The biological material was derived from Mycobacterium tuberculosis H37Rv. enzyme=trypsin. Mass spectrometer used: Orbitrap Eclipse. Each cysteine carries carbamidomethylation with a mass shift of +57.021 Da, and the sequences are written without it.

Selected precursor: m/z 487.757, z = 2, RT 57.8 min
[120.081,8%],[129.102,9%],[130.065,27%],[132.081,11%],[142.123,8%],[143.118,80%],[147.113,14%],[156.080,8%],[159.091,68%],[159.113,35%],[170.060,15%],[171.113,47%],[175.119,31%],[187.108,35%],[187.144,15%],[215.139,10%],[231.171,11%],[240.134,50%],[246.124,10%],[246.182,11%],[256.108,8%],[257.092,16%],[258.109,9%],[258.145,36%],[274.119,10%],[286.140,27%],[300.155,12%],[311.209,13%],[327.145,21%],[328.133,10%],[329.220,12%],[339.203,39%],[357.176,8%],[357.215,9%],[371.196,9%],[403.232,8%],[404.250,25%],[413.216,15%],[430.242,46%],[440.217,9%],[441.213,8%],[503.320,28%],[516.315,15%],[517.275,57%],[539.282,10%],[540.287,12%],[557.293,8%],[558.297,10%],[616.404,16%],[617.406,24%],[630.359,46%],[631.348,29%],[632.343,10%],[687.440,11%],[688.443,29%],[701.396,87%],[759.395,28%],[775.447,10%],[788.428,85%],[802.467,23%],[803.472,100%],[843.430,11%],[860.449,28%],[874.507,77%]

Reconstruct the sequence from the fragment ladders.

Given a precursor m/z of 487.757 and a charge of 2+, the neutral mass equals 973.499 Da.

y series (read from the C-terminus; start 19.018, water plus a proton):
y1 175.119: +156.101 = R
y ion 430.242: +255.123 = a stretch that the mass alone does not identify
y ion 517.275: +87.033 = S
y ion 630.359: +113.084 = L/I
y ion 701.396: +71.037 = A
y ion 788.428: +87.032 = S
From the last y ion to the intact peptide (MH+): 186.08 = W

These singly charged ions give only part of the sequence: WSALS(255.123 Da)R. Read L as L or I.

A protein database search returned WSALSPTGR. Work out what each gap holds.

The gap of 255.123 is PTG, calculated 255.122.
The peptide's calculated mass is 973.498 Da.

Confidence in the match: very strong, 99%
Peak assignments:
175.119,y1 +R
430.242,y4 +PTG
517.275,y5 +S
630.359,y6 +L
701.396,y7 +A
788.428,y8 +S
274.119,b2 +WS
413.216,y4-NH3
256.108,b2-H2O
327.145,b3-H2O
246.124,a2
159.091,immonium W
Probable second peptide in the scan: VADAIVSAVK [z=2] - y1 147.113, b2 171.113, y2 246.182, b3 286.140, b4 357.176, y4 404.250, y5 503.320, y6 616.404, y7 687.440, y8 802.467